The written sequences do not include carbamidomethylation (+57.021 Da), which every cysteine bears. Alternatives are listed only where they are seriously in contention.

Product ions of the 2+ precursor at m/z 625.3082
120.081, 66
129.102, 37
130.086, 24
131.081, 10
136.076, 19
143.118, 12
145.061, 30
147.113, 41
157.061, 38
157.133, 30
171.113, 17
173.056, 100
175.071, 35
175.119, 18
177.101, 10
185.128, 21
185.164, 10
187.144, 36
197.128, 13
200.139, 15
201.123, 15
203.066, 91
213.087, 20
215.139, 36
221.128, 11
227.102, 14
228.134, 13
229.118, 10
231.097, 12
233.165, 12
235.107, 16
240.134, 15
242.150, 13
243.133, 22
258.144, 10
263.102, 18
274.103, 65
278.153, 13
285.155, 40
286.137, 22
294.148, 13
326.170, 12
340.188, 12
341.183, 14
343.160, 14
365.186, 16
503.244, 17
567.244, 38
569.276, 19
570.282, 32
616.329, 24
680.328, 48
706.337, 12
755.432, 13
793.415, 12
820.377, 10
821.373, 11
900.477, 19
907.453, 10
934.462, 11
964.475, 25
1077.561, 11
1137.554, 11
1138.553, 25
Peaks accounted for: 147.113 is y1, 294.148 is y2, 365.186 is y3, 567.244 is y5, 680.328 is y6, 793.415 is y7, 907.453 is y8, 964.475 is y9, 1077.561 is y10, 173.056 is b1, 286.137 is b2, 343.160 is b3, 570.282 is b5, 129.102 is y1-18, 130.086 is y1-17, 503.244 is y5-64, 616.329 is y6-64, 900.477 is y9-64, 145.061 is a1, 258.144 is a2, 274.103 is SDA internal, 285.155 is IGN internal
Plausible peptides:
* (carb)-EIGNIISDAM(ox)K: 0.90
Modifications: carbamylation on the N-terminus and oxidation on M10 | Molecular formula: C51H88N14O20S | Theoretical neutral mass: 1248.6020 Da | Error: -0.1 ppm | Explained intensity: 44% | Backbone bonds with an ion: 9 of 10 | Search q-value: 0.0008 | Source protein: 60 kDa heat shock protein, mitochondrial (HSPD1, P10809) | Location: 181-191

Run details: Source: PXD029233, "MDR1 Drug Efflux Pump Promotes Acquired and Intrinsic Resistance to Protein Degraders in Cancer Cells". The sample was obtained from Homo sapiens. Recorded for this sample: strain: SUM159; material: cancer cells; resistance: MZ1-resistant; extract: total proteome. Protease: trypsin. The data were collected using HCD fragmentation.